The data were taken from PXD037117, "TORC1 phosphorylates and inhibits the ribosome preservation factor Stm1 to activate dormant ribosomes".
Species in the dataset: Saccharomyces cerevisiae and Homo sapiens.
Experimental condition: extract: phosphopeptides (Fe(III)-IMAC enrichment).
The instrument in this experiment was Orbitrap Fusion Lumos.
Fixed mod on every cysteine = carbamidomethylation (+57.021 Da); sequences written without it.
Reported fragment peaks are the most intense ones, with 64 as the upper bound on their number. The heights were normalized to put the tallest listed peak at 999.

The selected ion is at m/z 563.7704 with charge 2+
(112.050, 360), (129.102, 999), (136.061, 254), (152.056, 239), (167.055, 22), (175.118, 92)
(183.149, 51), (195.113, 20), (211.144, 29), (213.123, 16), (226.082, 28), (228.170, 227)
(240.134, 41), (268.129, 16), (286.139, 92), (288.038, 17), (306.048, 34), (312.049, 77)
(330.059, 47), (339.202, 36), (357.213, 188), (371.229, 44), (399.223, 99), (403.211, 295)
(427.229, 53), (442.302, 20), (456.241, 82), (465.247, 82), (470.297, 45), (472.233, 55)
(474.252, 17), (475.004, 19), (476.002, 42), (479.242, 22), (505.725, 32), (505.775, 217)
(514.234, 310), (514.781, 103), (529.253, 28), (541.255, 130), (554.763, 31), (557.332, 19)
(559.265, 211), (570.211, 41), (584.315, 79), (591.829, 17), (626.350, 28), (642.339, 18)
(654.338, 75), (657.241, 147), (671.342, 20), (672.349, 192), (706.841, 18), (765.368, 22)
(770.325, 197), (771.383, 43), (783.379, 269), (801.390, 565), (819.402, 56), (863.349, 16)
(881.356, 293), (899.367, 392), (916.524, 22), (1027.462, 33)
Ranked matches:
- VKEISS(+79.97)PMR, 99%
Share of listed intensity explained: 50%; Bonds covered: 7 of 8; Measured neutral mass: 1125.526 Da; Order not shown by the fragments: P7-M8
Matched peaks: y1 175.118, b2-NH3 211.144, b2 228.170, b3-H2O 339.202, b3 357.213, internal KEI 371.229, y3 403.211, a4 442.302, y8-H3PO4(2+) 465.247, b4 470.297, y4-H3PO4 472.233, y8-NH3(2+) 505.725, y8(2+) 514.234, precursor-H3PO4(2+) 514.781, precursor-H2O(2+) 554.763, b5 557.332, y5-H3PO4 559.265, y4 570.211, b6-H3PO4 626.350, y5 657.241, y6-H3PO4 672.349, y6 770.325, y7-H3PO4 801.390, y7-H2O 881.356, y7 899.367, y8 1027.462